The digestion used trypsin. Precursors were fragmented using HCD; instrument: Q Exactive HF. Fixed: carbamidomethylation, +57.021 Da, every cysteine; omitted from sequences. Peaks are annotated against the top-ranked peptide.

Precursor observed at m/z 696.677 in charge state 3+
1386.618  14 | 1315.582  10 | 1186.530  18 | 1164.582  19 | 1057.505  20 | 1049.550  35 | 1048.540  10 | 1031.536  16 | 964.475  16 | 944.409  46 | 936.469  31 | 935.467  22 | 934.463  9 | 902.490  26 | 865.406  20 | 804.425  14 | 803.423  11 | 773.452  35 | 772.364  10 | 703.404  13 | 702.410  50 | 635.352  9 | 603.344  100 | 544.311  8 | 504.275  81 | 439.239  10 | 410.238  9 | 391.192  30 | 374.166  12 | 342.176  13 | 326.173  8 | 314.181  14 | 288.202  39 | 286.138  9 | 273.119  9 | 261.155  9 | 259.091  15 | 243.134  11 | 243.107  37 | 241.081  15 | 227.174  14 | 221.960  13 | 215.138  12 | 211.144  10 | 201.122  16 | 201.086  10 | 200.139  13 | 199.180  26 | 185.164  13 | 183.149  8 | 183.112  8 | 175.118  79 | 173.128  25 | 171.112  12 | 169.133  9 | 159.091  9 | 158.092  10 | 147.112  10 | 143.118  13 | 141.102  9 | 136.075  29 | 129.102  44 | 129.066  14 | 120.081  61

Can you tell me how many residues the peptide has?
It contains 18 residues.

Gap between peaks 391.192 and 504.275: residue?
Observed 113.083, residue mass 113.084, matched to leucine or isoleucine (L/I).

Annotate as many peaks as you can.
- 175.118: y1 +R
- 391.192: y3 +TD
- 504.275: y4 +I
- 603.344: y5 +V
- 702.410: y6 +V
- 773.452: y7 +A
- 902.490: y8 +E
- 1031.536: y9 +E
- 772.364: b6
- 944.409: b8 +GD
- 1057.505: b9 +I
- 1186.530: b10 +E
- 1315.582: b11 +E
- 1386.618: b12 +A
- 158.092: y1-NH3
- 273.119: y2-NH3
- 374.166: y3-NH3
- 143.118: int AV-CO
- 171.112: int AV
- 201.086: int EA
- 215.138: int IT
- 241.081: int EE-H2O
- 243.134: int IE
- 259.091: int EE
- 286.138: int GDI
- 120.081: imm F
- 136.075: imm Y

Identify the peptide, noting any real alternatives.
KYFEGFGDIEEAVVITDR, probability 0.99
Probably co-isolated: LLSLVDDEAFIR (2+, m/z 695.88): b2 227.174, y2 288.202, y5 635.352, y7 865.406, y8 964.475, y10 1164.582